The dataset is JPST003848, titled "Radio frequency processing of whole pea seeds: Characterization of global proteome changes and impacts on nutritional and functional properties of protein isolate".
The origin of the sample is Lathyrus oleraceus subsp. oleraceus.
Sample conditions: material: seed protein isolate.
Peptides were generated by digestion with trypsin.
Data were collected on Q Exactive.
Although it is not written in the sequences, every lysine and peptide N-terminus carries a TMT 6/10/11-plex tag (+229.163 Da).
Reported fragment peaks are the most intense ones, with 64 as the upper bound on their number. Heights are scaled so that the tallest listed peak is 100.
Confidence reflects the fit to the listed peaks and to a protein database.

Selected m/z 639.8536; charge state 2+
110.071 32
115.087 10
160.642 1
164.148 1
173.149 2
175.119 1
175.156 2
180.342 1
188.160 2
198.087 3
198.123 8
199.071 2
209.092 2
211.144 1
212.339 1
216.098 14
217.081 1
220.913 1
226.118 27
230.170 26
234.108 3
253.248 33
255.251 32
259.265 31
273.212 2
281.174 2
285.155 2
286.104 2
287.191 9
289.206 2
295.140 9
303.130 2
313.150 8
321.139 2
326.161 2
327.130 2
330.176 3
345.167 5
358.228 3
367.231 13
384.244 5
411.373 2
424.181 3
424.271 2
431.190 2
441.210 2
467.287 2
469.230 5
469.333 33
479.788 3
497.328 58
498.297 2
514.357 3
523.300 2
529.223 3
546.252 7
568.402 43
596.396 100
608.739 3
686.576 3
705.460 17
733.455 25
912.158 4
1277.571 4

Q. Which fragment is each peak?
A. b4 (596.396); b3 (497.328); a4 (568.402); a3 (469.333); imm(H) (110.071); int. PQ (226.118); cleaved tag (230.170); b5 (733.455); a5 (705.460); y2-H2O (216.098); b5^2+ (367.231); b1 (287.191); int. PQS-H2O (295.140); int. PQ-CO (198.123); int. PQS (313.150); y5 (546.252); b2 (384.244); y2 (234.108); y5-NH3 (529.223); b7^2+ (479.788); b5-H2O^2+ (358.228); y4-H2O (431.190); b8^2+ (523.300); y3-H2O (303.130); y3 (321.139); int. PQSQ (441.210); y2-NH3 (217.081); int. PL (211.144)

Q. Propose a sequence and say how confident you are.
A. GPLVHPQSQS, 0.99